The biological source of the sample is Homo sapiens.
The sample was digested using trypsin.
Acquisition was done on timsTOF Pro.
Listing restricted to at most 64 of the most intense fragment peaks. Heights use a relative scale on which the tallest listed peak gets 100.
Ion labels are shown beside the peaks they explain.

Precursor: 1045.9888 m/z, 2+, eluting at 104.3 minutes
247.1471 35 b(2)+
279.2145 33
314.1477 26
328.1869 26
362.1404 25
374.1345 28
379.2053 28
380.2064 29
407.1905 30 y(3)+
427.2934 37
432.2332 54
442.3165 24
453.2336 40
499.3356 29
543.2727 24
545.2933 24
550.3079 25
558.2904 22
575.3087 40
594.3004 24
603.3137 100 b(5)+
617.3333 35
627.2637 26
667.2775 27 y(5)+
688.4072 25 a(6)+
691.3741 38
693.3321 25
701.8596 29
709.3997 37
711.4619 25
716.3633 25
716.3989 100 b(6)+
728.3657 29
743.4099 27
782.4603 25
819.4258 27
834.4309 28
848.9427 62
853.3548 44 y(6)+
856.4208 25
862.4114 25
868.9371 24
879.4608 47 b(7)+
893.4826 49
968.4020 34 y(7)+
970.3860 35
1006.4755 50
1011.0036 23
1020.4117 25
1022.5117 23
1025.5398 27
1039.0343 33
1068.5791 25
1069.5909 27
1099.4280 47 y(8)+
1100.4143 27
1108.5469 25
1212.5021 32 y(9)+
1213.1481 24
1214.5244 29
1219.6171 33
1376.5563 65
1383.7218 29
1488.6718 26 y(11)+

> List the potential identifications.
VFQDLLYLMDWMEEMK
Match confidence: confident
Alternative assignments: none close